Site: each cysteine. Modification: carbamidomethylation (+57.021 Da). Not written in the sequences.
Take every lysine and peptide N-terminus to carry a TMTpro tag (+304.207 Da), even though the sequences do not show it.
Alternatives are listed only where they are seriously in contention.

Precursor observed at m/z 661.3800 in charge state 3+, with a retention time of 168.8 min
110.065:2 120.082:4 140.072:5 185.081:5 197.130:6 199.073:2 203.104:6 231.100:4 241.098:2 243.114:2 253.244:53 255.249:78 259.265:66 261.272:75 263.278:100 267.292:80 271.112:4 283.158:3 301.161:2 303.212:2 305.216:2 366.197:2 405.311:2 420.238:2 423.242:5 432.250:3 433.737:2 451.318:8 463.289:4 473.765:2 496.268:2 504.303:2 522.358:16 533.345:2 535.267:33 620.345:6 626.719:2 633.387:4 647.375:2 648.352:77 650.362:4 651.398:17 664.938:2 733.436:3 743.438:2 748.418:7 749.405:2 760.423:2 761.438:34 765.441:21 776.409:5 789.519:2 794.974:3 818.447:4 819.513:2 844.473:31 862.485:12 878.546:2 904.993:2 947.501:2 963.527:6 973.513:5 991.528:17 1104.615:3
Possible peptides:
1. DDLITELLNEAK (high)
Modified residues: only the fixed ones
Elemental formula: C75[13C]14H150N16[15N]4O29
Calculated mass: 1981.1229 Da
Precursor error: -2.4 ppm
Bond coverage: 11 of 11
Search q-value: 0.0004
Order not fixed by the main ion series: none
Fragment matches: {"451.318": "y1", "522.358": "y2", "651.398": "y3", "765.441": "y4", "420.238": "b1", "535.267": "b2", "648.352": "b3", "761.438": "b4", "862.485": "b5", "991.528": "b6", "1104.615": "b7", "633.387": "y3-H2O", "748.418": "y4-NH3", "844.473": "b5-H2O", "973.513": "b6-H2O", "733.436": "a4", "963.527": "a6", "305.216": "cleaved tag"}

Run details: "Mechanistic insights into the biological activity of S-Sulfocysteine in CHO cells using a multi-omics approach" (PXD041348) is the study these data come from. In terms of species, the sample is from Cricetulus griseus. Experimental condition: run type: fraction series; strain: CHO-K1 GS; material: cells; extract: tryptic peptides, high pH reversed-phase fraction; fraction: fraction 2. Digestion enzyme: trypsin. The mass spectrometer was timsTOF Pro.